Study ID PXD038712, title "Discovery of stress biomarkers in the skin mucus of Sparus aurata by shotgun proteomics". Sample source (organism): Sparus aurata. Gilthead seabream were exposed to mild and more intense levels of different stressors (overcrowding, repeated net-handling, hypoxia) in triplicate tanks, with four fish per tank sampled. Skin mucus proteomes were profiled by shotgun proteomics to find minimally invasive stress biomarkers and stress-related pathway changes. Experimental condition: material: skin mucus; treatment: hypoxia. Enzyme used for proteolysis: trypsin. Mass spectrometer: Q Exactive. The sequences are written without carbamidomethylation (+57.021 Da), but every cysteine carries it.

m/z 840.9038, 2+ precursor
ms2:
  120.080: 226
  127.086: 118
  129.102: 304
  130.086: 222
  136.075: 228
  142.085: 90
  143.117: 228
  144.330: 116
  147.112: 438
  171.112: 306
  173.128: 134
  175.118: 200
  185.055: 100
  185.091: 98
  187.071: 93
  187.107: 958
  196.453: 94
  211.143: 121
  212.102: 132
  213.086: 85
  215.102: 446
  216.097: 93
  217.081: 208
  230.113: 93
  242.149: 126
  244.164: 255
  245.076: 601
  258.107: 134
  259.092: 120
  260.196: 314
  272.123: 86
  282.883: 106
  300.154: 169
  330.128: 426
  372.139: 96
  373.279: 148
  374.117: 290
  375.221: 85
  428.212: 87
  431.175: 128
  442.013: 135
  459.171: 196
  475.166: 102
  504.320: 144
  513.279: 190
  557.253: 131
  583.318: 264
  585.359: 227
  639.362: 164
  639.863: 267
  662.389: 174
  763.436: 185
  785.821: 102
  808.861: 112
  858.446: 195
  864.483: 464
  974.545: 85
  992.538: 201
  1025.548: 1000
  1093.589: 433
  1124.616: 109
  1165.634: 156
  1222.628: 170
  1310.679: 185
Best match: DVDEETQTTSAMLIK
Confidence: 99%
Chemical formula: C69H117N17O29S; Theoretical neutral mass: 1679.7924 Da; Explained intensity: 42%; Protein match: Importin 4 (IPO4, A0A671VLU9); Taxon: Sparus aurata; Order not shown by the fragments: D1-V2, S10-A11
Fragment ions: 187.107 a2 | 864.483 y8 | 215.102 b2 | 147.112 y1 | 1093.589 y10 | 330.128 b3 | 260.196 y2 | 129.102 y1-H2O | 374.117 internal DEE | 130.086 y1-NH3 | 992.538 y9 | 459.171 b4 | 763.436 y7 | 662.389 y6 | 1222.628 y11 | 373.279 y3 | 504.320 y4 | 431.175 a4 | 475.166 internal DEET